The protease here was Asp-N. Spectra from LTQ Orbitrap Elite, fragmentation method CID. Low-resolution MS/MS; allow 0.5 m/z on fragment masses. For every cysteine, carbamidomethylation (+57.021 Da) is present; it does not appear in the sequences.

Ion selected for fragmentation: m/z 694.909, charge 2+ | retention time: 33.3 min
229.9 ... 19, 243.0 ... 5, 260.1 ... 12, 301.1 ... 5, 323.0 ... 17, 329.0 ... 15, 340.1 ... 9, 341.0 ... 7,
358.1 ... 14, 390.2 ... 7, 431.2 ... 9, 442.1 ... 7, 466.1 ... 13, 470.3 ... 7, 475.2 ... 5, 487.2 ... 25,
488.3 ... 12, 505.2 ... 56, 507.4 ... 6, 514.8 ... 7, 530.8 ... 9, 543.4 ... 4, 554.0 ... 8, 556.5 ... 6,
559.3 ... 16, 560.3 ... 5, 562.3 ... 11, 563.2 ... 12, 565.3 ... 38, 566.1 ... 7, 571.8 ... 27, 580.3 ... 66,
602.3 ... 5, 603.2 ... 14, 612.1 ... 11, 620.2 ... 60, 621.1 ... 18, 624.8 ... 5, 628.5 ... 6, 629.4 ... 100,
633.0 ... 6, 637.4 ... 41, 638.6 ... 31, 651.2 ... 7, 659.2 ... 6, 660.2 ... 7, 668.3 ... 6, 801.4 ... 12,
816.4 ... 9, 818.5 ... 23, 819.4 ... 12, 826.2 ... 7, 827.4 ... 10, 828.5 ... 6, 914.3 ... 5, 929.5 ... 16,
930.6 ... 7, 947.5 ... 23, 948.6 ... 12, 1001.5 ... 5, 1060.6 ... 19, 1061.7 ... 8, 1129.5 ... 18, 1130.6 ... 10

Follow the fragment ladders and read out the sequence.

Precursor neutral mass is 1387.803 Da (m/z 694.909, charge state 2+).

y fragments, read from the C-terminus, starting with one water and one proton (19.018):
y2 260.1: +241.1 = possibly K/Q + L/I
y4 475.2: +215.1 = possibly K/Q + S, or N + T
y5 562.3: +87.1 = S
y7 818.5: +256.2 = tentatively K/Q + K/Q
y8 947.5: +129.0 = E
y9 1060.6: +113.1 = L/I
Beyond the last y ion, up to the whole peptide (MH+): 328.2 = a stretch of undetermined residues

b ions read from the N-terminal end; the starting point is a proton (1.007):
b2 229.9: +228.9 = possibly D + N, or K/Q + T
b3 329.0: +99.1 = V
b4 442.1: +113.1 = L/I
b ion 827.4: +385.3 = a stretch of undetermined residues
b ion 914.3: +86.9 = S
b ion 1001.5: +87.2 = S
b ion 1129.5: +128.0 = K/Q
Last b ion to MH+ minus water: 241.3 = possibly K/Q + L/I

Reading, N- to C-terminus: [gap 228.9]VLE[gap 256.2]SS(K/Q)[gap 241.1] (unresolved stretches are given as masses). L = Leu or Ile.

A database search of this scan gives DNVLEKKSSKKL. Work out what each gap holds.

228.9 = DN (calculated 229.070)
256.2 = KK (calculated 256.190)
241.1 = KL (calculated 241.179)
Peptide mass: 1387.803 Da (calculated).

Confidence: 0.99
Labelled peaks:
229.9 → b2
243.0 → y2-NH3
260.1 → y2
301.1 → a3
329.0 → b3
442.1 → b4
475.2 → y4
530.8 → y9^2+
554.0 → b5-NH3
562.3 → y5
565.3 → b10^2+
580.3 → y10^2+
629.4 → b11^2+
637.4 → y11^2+
801.4 → y7-NH3
818.5 → y7
819.4 → y7 isotope
827.4 → b7
828.5 → b7 isotope
914.3 → b8
929.5 → y8-H2O
947.5 → y8
948.6 → y8 isotope
1001.5 → b9
1060.6 → y9
1061.7 → y9 isotope
1129.5 → b10
1130.6 → b10 isotope